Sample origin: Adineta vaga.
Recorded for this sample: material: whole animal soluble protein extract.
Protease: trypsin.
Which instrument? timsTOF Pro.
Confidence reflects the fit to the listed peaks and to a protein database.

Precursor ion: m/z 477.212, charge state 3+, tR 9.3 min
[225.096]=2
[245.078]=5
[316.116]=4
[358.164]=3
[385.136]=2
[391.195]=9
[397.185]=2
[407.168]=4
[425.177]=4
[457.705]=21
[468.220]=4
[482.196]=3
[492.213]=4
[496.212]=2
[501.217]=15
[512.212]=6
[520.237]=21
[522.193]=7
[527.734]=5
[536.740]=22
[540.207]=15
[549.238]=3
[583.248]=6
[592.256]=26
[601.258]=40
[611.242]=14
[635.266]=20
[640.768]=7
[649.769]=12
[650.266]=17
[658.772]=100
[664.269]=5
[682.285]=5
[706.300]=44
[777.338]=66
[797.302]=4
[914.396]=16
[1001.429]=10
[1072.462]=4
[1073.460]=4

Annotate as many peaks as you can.
ion	m/z
y12^2	658.772
y7	777.338
y6	706.300
y11^2	601.258
y11-18^2	592.256
y10^2	536.740
y8^2	457.705
y4	520.237
y5	635.266
y12-17^2	650.266
y8	914.396
y9^2	501.217
y12-18^2	649.769
y9	1001.429
y3	391.195
int(DE)	245.078
y10-18^2	527.734
y9-18^2	492.213
int(EASH)	425.177
y10 M+1	1073.460
y10	1072.462
int(DEA)	316.116
b3	358.164

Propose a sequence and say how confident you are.
LDEASHAADESER
Reliability: 0.99
Also possible: none